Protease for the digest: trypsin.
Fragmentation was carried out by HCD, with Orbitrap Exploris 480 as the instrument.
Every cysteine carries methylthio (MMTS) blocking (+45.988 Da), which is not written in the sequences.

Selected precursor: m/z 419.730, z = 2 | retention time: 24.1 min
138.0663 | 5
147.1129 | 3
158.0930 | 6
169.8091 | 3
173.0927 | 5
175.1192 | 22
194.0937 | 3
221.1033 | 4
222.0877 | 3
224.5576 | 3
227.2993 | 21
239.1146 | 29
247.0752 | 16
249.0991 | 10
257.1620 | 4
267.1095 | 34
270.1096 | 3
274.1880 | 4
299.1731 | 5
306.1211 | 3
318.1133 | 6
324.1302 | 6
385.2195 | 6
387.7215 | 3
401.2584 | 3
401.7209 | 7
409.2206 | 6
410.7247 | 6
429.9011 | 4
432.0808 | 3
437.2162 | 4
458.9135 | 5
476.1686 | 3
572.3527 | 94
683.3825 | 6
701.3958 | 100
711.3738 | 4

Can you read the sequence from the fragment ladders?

The precursor has m/z 419.730 and charge 2+, which gives a neutral mass of 837.445 Da.

From the C-terminus, the y series, with water plus one proton (19.018) as its origin:
y1 175.1192: +156.1014 = R
y2 274.1880: +99.0688 = V
y? 572.3527: +298.1647 = a stretch of undetermined residues
y? 701.3958: +129.0431 = E
Taking the last y ion from MH+ leaves 137.06 = H

b ions read from the N-terminal end; the starting point is a proton (1.007):
b2 267.1095: +266.1022 = a mass that would fit E + H
b3 324.1302: +57.0207 = G
b4 437.2162: +113.0860 = L/I
Between the last b ion and the whole peptide (MH+ - H2O): 383.23 = a stretch of undetermined residues

The complement of y 274.1880 lies 128.06 from b 437.2162: Q

The assignment is HEGIQVR, and calculation gives its mass as 837.446 Da. The ladders do not distinguish L from I.

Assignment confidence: secure
Identified fragments: 175.1192 [y1+], 274.1880 [y2+], 572.3527 [y5+], 701.3958 [y6+], 267.1095 [b2+], 324.1302 [b3+], 437.2162 [b4+], 158.0930 [y1-NH3+], 257.1620 [y2-NH3+], 385.2195 [y3-NH3+], 683.3825 [y6-H2O+], 249.0991 [b2-H2O+], 306.1211 [b3-H2O+], 239.1146 [a2+], 409.2206 [a4+], 410.7247 [prec-H2O++], 299.1731 [internal GIQ]